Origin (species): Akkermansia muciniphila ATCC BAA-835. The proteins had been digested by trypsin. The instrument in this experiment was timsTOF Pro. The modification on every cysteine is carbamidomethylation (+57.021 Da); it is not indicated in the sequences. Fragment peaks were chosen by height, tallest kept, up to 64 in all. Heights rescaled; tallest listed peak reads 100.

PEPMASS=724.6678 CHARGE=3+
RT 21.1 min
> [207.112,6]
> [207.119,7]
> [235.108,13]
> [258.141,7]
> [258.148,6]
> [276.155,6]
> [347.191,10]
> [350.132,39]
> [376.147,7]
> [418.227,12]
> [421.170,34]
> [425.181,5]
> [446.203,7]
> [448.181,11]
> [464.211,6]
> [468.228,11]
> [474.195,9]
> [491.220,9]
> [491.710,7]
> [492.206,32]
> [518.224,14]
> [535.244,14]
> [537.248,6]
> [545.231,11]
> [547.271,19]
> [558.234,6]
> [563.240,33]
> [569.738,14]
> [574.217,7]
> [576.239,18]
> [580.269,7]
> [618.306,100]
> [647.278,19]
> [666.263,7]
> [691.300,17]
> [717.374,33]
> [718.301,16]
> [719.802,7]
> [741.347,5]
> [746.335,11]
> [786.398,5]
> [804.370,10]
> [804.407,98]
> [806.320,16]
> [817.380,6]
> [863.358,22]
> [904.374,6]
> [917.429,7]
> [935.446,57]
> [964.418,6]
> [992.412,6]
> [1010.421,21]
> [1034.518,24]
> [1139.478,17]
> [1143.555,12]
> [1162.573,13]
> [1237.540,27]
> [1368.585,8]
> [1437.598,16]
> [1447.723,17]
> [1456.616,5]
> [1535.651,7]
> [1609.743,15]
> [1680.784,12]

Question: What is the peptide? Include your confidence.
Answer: SFDAAAQDGFQVMSVAEAAEK
Chance of being right: 99%

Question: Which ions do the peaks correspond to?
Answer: 618.306 (y6) | 804.407 (y8) | 935.446 (y9) | 350.132 (b3) | 421.170 (b4) | 563.240 (b6) | 717.374 (y7) | 492.206 (b5) | 1237.540 (b12) | 1034.518 (y10) | 863.358 (b9) | 1010.421 (b10) | 547.271 (y5) | 691.300 (b7) | 806.320 (b8) | 1437.598 (b14-H2O) | 1609.743 (y15) | 235.108 (b2) | 1162.573 (y11) | 1680.784 (y16) | 418.227 (y4) | 468.228 (y9++) | 448.181 (QDGF internal) | 545.231 (b6-H2O) | 347.191 (y3) | 474.195 (b5-H2O) | 1368.585 (b13) | 917.429 (y9-H2O) | 446.203 (QVMS internal) | 258.141 (y2-H2O) | 207.112 (a2) | 276.155 (y2) | 464.211 (a5) | 992.412 (b10-H2O) | 741.347 (y14++) | 786.398 (y8-H2O)

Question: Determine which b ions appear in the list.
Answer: b2, b3, b4, b5, b6, b7, b8, b9, b10, b12 and b13.

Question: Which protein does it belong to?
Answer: Ketol-acid reductoisomerase (NADP(+)) (ilvC, B2URB8), residues 51 to 71.

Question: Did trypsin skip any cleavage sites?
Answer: None were missed.